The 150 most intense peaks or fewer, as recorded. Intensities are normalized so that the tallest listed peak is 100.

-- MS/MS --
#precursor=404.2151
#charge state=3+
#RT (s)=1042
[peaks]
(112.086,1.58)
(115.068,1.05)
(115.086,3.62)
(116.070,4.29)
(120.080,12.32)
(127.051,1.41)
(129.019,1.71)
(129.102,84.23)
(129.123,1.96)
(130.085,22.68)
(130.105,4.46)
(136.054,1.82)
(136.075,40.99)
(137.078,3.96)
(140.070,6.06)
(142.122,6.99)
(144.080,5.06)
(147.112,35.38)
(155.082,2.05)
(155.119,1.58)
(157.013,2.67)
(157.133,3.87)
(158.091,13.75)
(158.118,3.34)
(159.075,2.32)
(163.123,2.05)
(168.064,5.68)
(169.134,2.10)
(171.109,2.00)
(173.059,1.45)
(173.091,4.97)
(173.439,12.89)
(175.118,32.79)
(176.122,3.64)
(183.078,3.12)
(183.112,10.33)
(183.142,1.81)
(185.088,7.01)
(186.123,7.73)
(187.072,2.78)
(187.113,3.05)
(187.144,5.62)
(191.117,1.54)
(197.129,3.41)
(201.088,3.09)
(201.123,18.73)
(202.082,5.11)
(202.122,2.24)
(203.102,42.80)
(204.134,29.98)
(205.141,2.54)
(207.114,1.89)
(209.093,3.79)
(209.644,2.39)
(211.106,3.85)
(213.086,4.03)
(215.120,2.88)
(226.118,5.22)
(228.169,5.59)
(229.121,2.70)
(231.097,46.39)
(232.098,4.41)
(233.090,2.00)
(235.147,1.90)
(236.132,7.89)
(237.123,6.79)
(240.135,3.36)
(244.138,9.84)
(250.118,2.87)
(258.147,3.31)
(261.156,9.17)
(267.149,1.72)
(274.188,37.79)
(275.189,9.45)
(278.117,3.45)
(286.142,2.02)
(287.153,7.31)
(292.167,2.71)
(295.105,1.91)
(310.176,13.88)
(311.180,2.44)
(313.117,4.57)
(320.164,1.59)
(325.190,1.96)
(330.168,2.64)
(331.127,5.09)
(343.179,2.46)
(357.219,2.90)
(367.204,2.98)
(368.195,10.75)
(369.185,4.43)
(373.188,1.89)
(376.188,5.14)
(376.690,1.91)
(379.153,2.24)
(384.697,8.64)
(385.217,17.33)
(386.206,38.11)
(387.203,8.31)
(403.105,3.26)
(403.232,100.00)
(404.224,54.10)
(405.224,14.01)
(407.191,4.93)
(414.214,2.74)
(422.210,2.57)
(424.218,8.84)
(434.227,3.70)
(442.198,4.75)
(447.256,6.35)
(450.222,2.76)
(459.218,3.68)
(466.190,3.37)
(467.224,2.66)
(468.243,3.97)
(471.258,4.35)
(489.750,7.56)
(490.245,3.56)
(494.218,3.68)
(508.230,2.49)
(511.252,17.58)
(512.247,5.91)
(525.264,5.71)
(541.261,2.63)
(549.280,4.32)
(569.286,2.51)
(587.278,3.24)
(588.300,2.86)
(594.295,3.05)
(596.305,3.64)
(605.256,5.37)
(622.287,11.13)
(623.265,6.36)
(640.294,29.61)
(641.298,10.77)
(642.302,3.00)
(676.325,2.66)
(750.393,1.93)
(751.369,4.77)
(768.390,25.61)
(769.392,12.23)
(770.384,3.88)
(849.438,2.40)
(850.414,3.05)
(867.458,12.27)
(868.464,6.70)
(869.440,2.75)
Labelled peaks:
129.102 y1-H2O
136.075 immonium Y
147.112 y1
640.294 y5
768.390 y6
130.085 y1-NH3
511.252 y4
310.176 y2
867.458 y7
769.392 y6 isotope
622.287 y5-H2O
641.298 y5 isotope
424.218 y3
384.697 y6^2+
489.750 y8-H2O^2+
868.464 y7 isotope
623.265 y5-NH3
187.144 a2
376.188 y6-NH3^2+
331.127 int(ESN)
407.191 y3-NH3
751.369 y6-NH3
313.117 int(ESN-H2O)
130.105 y1-H2O isotope
549.280 y9^2+
137.078 immonium Y isotope
770.384 b7-NH3
434.227 y7^2+
494.218 y4-NH3
459.218 int(KESN)
490.245 y8-NH3^2+
197.129 b2-H2O
642.302 y5 2nd isotope
292.167 y2-H2O
330.168 int(TEV)
311.180 y2 isotope
849.438 y7-H2O
376.690 y6-NH3^2+ isotope
Potential peptides:
1) ITEVKESNYK, probability 0.99
Modified residues: none | Mass error: -0.5 ppm | Intensity explained: 34% | Cleavages seen: 8 of 9 | From protein: DNA-directed RNA polymerase subunit alpha (rpoA, Q8RE44) | Residues: 13-22 | Protein's organism: Fusobacterium nucleatum | Stretches of unproven order: T2-E3

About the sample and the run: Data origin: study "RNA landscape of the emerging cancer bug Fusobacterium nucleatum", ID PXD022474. The sample originates from Fusobacterium nucleatum subsp. nucleatum ATCC 23726. Digestion enzyme: trypsin. The instrument in this experiment was Orbitrap Fusion; ions were fragmented by HCD.